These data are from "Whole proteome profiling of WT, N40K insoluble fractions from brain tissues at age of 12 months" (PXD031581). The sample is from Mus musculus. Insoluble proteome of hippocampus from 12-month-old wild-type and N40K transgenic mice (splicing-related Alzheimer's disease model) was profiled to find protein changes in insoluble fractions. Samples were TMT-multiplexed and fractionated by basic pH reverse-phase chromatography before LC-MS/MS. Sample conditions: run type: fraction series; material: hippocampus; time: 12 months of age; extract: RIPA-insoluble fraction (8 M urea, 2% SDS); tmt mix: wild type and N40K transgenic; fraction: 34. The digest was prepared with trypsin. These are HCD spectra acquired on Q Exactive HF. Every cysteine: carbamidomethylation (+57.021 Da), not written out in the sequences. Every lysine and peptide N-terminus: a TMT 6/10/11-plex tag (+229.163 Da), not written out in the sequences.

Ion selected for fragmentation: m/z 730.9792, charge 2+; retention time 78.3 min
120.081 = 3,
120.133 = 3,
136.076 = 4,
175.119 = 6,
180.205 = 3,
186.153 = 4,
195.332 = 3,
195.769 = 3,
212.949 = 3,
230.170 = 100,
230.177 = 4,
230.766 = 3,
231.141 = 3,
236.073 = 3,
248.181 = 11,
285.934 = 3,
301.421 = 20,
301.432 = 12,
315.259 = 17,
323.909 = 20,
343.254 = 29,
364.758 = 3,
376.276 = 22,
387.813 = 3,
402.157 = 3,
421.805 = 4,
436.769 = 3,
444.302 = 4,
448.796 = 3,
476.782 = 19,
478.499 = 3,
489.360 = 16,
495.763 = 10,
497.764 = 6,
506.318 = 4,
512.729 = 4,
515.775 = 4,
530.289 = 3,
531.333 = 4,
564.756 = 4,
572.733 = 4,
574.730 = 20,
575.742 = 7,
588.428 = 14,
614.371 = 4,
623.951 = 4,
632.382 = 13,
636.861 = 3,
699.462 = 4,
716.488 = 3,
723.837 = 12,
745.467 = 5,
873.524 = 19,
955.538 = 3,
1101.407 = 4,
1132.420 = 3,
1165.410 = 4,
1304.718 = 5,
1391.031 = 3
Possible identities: {"ITSTLQVLK": 0.99}
Molecular formula: C61[13C]8H123N13[15N]2O18
Intensity explained: 50%
Cleavages seen: 8 of 8
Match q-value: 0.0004
Neutral mass: 1459.944 Da
Order not shown by the fragments: none
Annotation:
y1: 376.276
y2: 489.360
y3: 588.428
y4: 716.488
b1: 343.254
b2: 444.302
b3: 531.333
b4: 632.382
b5: 745.467
b6: 873.524
y4-NH3: 699.462
b4-H2O: 614.371
a1: 315.259
tag ion: 230.170